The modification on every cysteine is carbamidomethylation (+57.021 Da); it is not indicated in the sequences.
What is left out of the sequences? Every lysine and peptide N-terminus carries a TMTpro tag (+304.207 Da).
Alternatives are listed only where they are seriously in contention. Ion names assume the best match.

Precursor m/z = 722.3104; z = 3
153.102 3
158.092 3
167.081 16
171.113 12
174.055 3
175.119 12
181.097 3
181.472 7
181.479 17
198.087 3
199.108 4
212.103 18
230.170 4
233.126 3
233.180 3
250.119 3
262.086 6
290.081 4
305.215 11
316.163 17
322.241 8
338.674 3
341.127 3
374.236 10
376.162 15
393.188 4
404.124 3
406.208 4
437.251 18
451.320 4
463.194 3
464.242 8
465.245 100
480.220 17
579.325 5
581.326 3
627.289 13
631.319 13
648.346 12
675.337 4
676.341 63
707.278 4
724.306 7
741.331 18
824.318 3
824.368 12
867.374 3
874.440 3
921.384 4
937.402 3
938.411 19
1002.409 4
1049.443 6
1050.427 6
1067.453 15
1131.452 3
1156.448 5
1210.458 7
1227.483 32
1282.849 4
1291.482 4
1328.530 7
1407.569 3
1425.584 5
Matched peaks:
158.092  y1-NH3
171.113  int. PT-CO
175.119  y1
181.097  int. PT-H2O
199.108  int. PT
212.103  int. PN
262.086  int. TC
290.081  int. CE
305.215  whole tag
376.162  y2-NH3
393.188  y2
404.124  int. CEN
437.251  a1
463.194  y3-NH3
465.245  b1
480.220  y3
627.289  y4
648.346  a3
676.341  b3
724.306  y5-NH3
741.331  y5
824.368  y6-CH4SO
874.440  b5
938.411  y7-CH4SO
1002.409  y7
1067.453  y8-CH4SO
1131.452  y8
1227.483  y9-CH4SO
1291.482  y9
1328.530  y10-CH4SO
1407.569  b9-NH3
1425.584  y11-CH4SO
Candidate: CPNPTCENM(ox)NFSW(diox)R
ID confidence: 0.90
Lower-ranked matches: none close
PTMs: oxidation on M9 and dioxidation on W13
Elemental formula: C83[13C]7H134N24[15N]2O30S3
Calculated mass: 2163.9097 Da
Matched intensity: 71%
Cleavages seen: 10 of 13
Neutral mass: 2163.909 Da
Order not fixed by the main ion series: P2-N3, P4-T5, N8-M9

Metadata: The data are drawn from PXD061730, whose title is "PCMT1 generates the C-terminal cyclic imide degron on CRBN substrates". The study's record names Homo sapiens and Mus musculus. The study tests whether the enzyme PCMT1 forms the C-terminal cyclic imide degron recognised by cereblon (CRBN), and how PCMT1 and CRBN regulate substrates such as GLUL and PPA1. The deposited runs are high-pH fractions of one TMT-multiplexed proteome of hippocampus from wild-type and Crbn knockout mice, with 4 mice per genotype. Experimental condition: run type: fraction series; material: hippocampus; tmt channels: wild type and Crbn knockout mice (4 each); fraction: 10. Proteolytic enzyme: trypsin. Instrument = Orbitrap Eclipse; fragmentation = HCD.